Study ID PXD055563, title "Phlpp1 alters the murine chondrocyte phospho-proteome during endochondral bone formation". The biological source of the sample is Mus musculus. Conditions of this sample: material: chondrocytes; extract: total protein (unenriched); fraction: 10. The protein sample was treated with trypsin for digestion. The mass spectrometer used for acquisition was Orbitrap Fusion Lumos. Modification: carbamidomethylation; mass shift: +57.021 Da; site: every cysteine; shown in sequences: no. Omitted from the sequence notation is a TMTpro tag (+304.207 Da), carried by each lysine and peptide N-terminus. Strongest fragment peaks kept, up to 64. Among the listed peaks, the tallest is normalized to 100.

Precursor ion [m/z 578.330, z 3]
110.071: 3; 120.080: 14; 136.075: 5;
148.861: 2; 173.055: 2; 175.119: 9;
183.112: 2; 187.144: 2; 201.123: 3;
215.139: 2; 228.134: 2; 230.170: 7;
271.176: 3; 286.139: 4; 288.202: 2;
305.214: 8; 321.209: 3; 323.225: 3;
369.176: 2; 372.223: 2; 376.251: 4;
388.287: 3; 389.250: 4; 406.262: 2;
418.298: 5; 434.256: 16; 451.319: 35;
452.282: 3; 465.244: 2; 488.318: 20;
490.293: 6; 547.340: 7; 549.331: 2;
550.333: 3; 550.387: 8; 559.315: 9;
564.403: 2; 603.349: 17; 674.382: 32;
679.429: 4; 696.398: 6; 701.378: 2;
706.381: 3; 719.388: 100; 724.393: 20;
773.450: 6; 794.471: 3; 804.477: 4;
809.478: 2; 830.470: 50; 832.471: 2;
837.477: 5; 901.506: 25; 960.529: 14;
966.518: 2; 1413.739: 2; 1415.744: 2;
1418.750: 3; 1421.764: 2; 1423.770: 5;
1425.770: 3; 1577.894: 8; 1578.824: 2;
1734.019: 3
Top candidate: EIGDIAGVADVTIR - confident, 99%
PTMs: only the fixed ones
Chemical formula: C69[13C]7H130N18[15N]2O25
Matched intensity: 64%
From protein: Transcription initiation factor IIB (Gtf2b, P62915)
Position in protein: 273-286
Observed mass: 1731.968 Da
Residues the ladder does not order: G3-D4
Fragment assignments: 719.388 is b(4); 830.470 is y(8); 674.382 is y(6); 901.506 is y(9); 488.318 is y(4); 603.349 is y(5); 434.256 is b(1); 960.529 is b(7); 175.119 is y(1); 305.214 is cleaved tag; 547.340 is b(2); 773.450 is y(7); 804.477 is a(5); 286.139 is int(IGD); 389.250 is y(3); 201.123 is int(VT); 271.176 is y(2)-NH3; 406.262 is a(1); 288.202 is y(2); 832.471 is b(5); 215.139 is int(TI); 372.223 is y(3)-NH3; 187.144 is int(TI-CO); 173.055 is int(GD); 701.378 is b(4)-H2O; 183.112 is int(VT-H2O); 228.134 is int(AGV)